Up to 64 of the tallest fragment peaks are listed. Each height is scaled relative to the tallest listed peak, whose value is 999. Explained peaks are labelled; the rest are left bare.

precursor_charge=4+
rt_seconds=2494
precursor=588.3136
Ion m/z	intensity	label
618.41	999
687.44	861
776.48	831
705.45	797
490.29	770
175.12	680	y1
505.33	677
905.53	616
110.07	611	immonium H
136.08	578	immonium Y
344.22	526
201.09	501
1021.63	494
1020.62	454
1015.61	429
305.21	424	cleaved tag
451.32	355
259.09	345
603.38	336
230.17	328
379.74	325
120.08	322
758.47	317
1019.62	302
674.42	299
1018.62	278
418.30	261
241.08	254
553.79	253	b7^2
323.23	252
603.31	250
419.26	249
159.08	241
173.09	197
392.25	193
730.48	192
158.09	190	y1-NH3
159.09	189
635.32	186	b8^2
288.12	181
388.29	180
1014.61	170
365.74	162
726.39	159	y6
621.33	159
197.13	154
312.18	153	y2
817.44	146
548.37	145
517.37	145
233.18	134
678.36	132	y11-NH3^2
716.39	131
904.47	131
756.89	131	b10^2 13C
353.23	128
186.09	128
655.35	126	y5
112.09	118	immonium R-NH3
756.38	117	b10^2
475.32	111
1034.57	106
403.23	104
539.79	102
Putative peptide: (+304.21)-VSREDSQYLELATLEHR
Certainty: 0.90
Molecular formula: C95[13C]7H165N27[15N]2O34 | Theoretical neutral mass: 2349.2249 Da | Precursor error: +0.2 ppm | Explained intensity: 19% | From protein: Mitochondrial potassium channel (CCDC51, Q96ER9) | Species: Homo sapiens | Order taken from the database: V1-Q7, L9-E10, T13-E15

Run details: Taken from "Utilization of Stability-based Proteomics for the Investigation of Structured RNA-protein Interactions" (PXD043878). Biological source: Homo sapiens. The sample: strain: LNCaP; material: nuclear lysate. Digestion enzyme: trypsin. Fragmentation was carried out by HCD, with Orbitrap Exploris 480 as the instrument.